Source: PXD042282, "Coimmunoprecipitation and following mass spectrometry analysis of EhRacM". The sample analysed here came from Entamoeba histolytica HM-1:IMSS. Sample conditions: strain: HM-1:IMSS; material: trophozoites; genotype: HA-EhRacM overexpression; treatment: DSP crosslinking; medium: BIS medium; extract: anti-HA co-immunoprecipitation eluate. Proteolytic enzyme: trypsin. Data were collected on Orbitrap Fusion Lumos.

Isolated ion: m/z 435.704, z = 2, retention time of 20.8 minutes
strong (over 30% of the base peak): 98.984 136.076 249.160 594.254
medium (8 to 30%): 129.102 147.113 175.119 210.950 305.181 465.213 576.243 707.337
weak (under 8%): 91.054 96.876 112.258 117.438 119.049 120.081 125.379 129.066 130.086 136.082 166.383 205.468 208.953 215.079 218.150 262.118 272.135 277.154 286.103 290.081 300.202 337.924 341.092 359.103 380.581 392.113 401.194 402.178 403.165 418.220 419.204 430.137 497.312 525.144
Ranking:
1. YIEC[Carbamidomethyl]SAK [more likely than not]
2. YLEC[Carbamidomethyl]SAK [less likely]
Ion assignments (top candidate):
147.11 y1
218.15 y2
305.18 y3
465.21 y4
594.25 y5
707.34 y6
277.15 b2
129.10 y1-H2O
130.09 y1-NH3
576.24 y5-H2O
249.16 a2
290.08 int. EC[Carbamidomethyl]
403.17 int. IEC[Carbamidomethyl]
136.08 imm Y